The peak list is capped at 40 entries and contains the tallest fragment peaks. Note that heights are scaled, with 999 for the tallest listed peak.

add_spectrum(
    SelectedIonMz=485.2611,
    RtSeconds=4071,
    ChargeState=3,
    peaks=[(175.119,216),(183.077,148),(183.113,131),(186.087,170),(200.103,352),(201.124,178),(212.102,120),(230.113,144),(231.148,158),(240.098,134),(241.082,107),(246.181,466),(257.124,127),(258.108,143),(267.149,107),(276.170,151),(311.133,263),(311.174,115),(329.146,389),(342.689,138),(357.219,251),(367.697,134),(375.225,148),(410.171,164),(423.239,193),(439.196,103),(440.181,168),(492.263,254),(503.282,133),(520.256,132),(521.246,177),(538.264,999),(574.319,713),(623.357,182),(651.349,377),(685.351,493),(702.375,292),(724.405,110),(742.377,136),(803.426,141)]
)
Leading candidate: KFFDITQAQEVK
ID confidence: 99%
Mods: none; Precursor error: +0.1 ppm; Intensity explained: 71%; Bond coverage: 9 of 11; Protein's organism: Cupriavidus metallidurans; Order not shown by the fragments: K1-F2, V11-K12
Explained peaks: internal QA at 200.103, internal TQ-H2O at 212.102, internal TQ at 230.113, internal QE-H2O at 240.098, y2 at 246.181, internal QE at 258.108, b2 at 276.170, internal AQE-H2O at 311.133, internal AQE at 329.146, y6-H2O++ at 342.689, b6-H2O++ at 367.697, y3 at 375.225, internal FFD at 410.171, b3 at 423.239, y4 at 503.282, b4-H2O at 520.256, b4 at 538.264, y5 at 574.319, a5 at 623.357, b5 at 651.349, y6-NH3 at 685.351, y6 at 702.375, y7 at 803.426

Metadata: This sample is of Cupriavidus metallidurans CH34 origin. Recorded for this sample: medium: Tris-buffered mineral salt medium with sodium gluconate. The proteins had been digested by trypsin. Acquisition: HCD on Orbitrap Exploris 480.